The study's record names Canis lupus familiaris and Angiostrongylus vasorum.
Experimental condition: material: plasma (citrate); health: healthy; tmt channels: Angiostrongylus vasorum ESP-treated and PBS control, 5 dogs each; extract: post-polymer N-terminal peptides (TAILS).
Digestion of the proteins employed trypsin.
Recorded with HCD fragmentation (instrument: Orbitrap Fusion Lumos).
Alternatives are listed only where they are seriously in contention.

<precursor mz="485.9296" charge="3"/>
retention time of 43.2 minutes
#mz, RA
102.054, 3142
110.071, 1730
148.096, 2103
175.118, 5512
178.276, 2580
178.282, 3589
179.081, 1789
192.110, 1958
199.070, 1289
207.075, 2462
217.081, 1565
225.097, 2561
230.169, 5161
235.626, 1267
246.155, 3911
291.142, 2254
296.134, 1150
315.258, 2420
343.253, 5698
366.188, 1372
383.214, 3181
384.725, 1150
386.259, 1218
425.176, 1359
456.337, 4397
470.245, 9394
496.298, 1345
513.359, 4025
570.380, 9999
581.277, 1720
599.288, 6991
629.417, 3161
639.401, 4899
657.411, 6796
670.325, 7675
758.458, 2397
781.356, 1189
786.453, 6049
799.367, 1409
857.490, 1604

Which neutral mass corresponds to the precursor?
Take the m/z, subtract 1.00728, multiply what remains by 3, and you get 1454.767 Da.

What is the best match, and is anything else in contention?
- (+229.16)-ILGGSEAESHAR	99%

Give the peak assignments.
imm. E (102.054), imm. H (110.071), y(1) (175.118), y(3)(2+) (192.110), SE-H2O internal (199.070), SE internal (217.081), SH internal (225.097), cleaved tag (230.169), y(4)(2+) (235.626), y(2) (246.155), y(5)-H2O(2+) (291.142), SHA internal (296.134), a(1) (315.258), b(1) (343.253), y(3)-NH3 (366.188), y(3) (383.214), AESH internal (425.176), b(2) (456.337), y(4) (470.245), b(3) (513.359), b(4) (570.380), y(5)-H2O (581.277), y(5) (599.288), a(5) (629.417), b(5)-H2O (639.401), b(5) (657.411), y(6) (670.325), a(6) (758.458), y(7)-H2O (781.356), b(6) (786.453), y(7) (799.367), b(7) (857.490)

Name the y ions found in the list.
y1, y2, y3, y4, y5, y6 and y7.